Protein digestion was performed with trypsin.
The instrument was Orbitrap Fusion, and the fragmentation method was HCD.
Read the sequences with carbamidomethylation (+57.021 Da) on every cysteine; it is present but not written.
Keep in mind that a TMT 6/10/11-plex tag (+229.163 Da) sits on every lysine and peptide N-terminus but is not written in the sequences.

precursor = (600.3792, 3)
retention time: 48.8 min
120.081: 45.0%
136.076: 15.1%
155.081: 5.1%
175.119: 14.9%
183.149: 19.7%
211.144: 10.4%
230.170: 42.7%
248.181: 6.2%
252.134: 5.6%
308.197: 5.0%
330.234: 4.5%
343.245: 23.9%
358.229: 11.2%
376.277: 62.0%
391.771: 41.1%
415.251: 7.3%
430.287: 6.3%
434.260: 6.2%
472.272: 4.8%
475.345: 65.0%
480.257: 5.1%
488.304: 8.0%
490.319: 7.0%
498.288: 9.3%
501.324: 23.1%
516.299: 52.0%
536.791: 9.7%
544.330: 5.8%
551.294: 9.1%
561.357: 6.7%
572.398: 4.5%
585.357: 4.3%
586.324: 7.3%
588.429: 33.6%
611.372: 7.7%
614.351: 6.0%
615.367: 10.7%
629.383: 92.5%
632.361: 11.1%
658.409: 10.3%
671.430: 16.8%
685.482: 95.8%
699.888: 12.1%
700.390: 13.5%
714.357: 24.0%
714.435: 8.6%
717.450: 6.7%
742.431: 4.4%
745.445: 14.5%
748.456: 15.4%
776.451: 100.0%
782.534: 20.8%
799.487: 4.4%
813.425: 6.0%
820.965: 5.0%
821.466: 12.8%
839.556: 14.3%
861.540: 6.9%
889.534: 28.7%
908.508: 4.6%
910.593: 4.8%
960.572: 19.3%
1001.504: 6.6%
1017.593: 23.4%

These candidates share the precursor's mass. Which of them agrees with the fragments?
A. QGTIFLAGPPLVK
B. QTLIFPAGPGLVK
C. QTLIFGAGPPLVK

Answer: A
Compare the matched b and y ions: 17 for A, 4 for B and 13 for C.

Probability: 99%
Ion assignments:
120.081: immonium F
155.081: int(GP)
183.149: int(PL-CO)
211.144: int(PL)
230.170: whole tag
252.134: int(GPP)
308.197: int(PPL)
330.234: a1
343.245: y4++
358.229: b1
376.277: y1
391.771: y5++
415.251: b2
475.345: y2
488.304: a3
498.288: b3-H2O
516.299: b3
588.429: y3
611.372: b4-H2O
629.383: b4
685.482: y4
748.456: a5
776.451: b5
782.534: y5
839.556: y6
861.540: a6
889.534: b6
910.593: y7
960.572: b7
1017.593: b8
Probable co-eluting peptide: GFPTIYFSPANK, charge 3, m/z 600.68; its peaks: b2 434.260, y2 490.319, y3 561.357, b4 632.361, y4 658.409, b5 745.445, b6 908.508